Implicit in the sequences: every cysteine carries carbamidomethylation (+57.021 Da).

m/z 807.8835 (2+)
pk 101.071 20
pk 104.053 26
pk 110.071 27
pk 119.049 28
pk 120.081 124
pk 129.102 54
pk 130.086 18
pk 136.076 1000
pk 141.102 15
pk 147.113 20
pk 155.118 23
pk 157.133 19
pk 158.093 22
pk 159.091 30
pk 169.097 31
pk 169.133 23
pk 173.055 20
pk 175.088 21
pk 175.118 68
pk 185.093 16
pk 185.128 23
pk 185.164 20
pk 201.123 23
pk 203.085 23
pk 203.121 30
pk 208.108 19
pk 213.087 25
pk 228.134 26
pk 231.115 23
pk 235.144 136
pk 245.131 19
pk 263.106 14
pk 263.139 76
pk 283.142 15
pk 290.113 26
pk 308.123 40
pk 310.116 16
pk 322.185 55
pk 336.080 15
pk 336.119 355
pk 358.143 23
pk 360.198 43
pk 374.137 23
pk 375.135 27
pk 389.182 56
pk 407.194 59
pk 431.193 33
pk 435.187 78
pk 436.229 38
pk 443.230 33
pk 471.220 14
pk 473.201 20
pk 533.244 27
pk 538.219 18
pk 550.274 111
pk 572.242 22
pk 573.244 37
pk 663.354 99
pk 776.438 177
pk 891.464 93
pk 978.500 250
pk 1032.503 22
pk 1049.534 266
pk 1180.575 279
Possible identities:
1. GDYVMASDLLNNFR (0.99)
Modified residues: none
Formula: C70H107N19O23S
Precursor mass error: +1.0 ppm
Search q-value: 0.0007
Source protein: Eukaryotic translation initiation factor 3 subunit E (INT6, A0AAV5QUE9)
Position in protein: 155-168
Measured neutral mass: 1613.752 Da
Explained peaks:
pk 101.071 20 <unassigned>
pk 104.053 26 <Imm-M>
pk 110.071 27 <unassigned>
pk 119.049 28 <unassigned>
pk 120.081 124 <Imm-F>
pk 129.102 54 <unassigned>
pk 130.086 18 <unassigned>
pk 136.076 1000 <Imm-Y>
pk 141.102 15 <unassigned>
pk 147.113 20 <unassigned>
pk 155.118 23 <unassigned>
pk 157.133 19 <unassigned>
pk 158.093 22 <y1-NH3>
pk 159.091 30 <unassigned>
pk 169.097 31 <unassigned>
pk 169.133 23 <unassigned>
pk 173.055 20 <b2>
pk 175.088 21 <int(MA-CO)>
pk 175.118 68 <y1>
pk 185.093 16 <unassigned>
pk 185.128 23 <unassigned>
pk 185.164 20 <unassigned>
pk 201.123 23 <unassigned>
pk 203.085 23 <int(MA)>
pk 203.121 30 <int(VM-CO)>
pk 208.108 19 <unassigned>
pk 213.087 25 <unassigned>
pk 228.134 26 <int(LN)>
pk 231.115 23 <int(VM)>
pk 235.144 136 <int(YV-CO)>
pk 245.131 19 <unassigned>
pk 263.106 14 <unassigned>
pk 263.139 76 <int(YV)>
pk 283.142 15 <unassigned>
pk 290.113 26 <int(MAS)>
pk 308.123 40 <a3>
pk 310.116 16 <unassigned>
pk 322.185 55 <y2>
pk 336.080 15 <unassigned>
pk 336.119 355 <b3>
pk 358.143 23 <unassigned>
pk 360.198 43 <unassigned>
pk 374.137 23 <unassigned>
pk 375.135 27 <unassigned>
pk 389.182 56 <int(VMAS)>
pk 407.194 59 <a4>
pk 431.193 33 <unassigned>
pk 435.187 78 <b4>
pk 436.229 38 <y3>
pk 443.230 33 <unassigned>
pk 471.220 14 <unassigned>
pk 473.201 20 <unassigned>
pk 533.244 27 <y4-NH3>
pk 538.219 18 <unassigned>
pk 550.274 111 <y4>
pk 572.242 22 <unassigned>
pk 573.244 37 <unassigned>
pk 663.354 99 <y5>
pk 776.438 177 <y6>
pk 891.464 93 <y7>
pk 978.500 250 <y8>
pk 1032.503 22 <y9-NH3>
pk 1049.534 266 <y9>
pk 1180.575 279 <y10>

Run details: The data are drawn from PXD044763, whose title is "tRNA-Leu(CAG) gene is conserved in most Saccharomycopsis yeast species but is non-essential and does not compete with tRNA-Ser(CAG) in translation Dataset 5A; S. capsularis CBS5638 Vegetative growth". Species: Saccharomycopsis capsularis. Recorded for this sample: strain: CBS5638; material: cells; time: 3 days (vegetative growth); medium: YPD agar. enzyme=trypsin. The instrument used was Q Exactive. The software merged each recognised isotope cluster into one peak at charge 1.